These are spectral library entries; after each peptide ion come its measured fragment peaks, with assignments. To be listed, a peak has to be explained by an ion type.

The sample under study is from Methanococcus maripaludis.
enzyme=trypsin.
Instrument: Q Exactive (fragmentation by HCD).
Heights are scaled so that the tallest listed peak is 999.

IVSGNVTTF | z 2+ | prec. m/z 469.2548
72.082 329 V immonium
74.061 517 T immonium
86.097 999 L/I immonium
87.056 90 N immonium
120.081 656 F immonium
166.087 750 y1
172.072 31 internal GN
173.129 60 internal VT-CO
175.108 76 internal TT-CO
183.113 41 internal VT-H2O
185.092 87 internal TT-H2O
185.165 682 a2
187.108 28 internal VS
201.124 240 internal VT
203.103 116 internal TT
213.160 231 b2
249.124 89 y2-H2O
259.104 271 internal SGN
267.134 357 y2
358.173 227 internal VSGN
372.189 28 internal GNVT
454.230 28 b5-NH3
471.257 113 b5
570.327 49 b6
ID confidence: 0.95

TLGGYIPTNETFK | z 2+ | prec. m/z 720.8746
120.081 106 F immonium
129.103 113 y1-H2O
136.076 284 Y immonium
143.118 52 internal LG-CO
171.113 46 internal LG
187.145 991 a2
215.140 197 b2
228.135 51 internal LGG
254.151 72 b3-H2O
278.114 152 internal GGY
329.182 91 b4
391.199 49 internal LGGY
395.230 45 y3
418.713 43 y7^2+
442.195 92 internal PTNE
464.252 104 a5
474.236 143 b5-H2O
492.246 86 b5
524.272 47 y4
543.242 69 internal PTNET
587.325 115 b6-H2O
638.315 62 y5
690.311 43 internal PTNETF
739.365 42 y6
818.405 93 y7-H2O
836.417 999 y7
949.502 170 y8
1112.563 47 y9
1169.584 49 y10
1226.608 294 y11
ID confidence: 0.99

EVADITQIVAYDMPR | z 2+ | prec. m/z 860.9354
136.076 79 Y immonium
171.113 52 internal VA
175.119 287 y1
187.072 140 internal AD
201.124 575 a2
211.108 145 b2-H2O
212.103 56 internal TQ-H2O
215.140 90 internal IT
229.119 305 b2
230.114 106 internal TQ
255.146 169 y2-NH3
272.173 228 y2
282.145 173 b3-H2O
286.140 125 internal VAD
300.156 129 b3
312.157 67 internal DIT-H2O
325.188 55 internal ITQ-H2O
330.166 60 internal DIT
343.199 98 internal ITQ
397.173 322 b4-H2O
401.203 74 internal ADIT
403.213 577 y3
415.184 293 b4
500.272 87 a5
510.258 73 b5-H2O
518.241 170 y4
528.269 85 b5
611.306 115 b6-H2O
681.304 272 y5
752.342 596 y6
757.378 51 b7
851.410 917 y7
964.495 570 y8
1075.528 109 y9-NH3
1092.554 417 y9
1193.601 999 y10
1306.687 180 y11
1421.713 170 y12
1492.752 164 y13
ID confidence: 0.99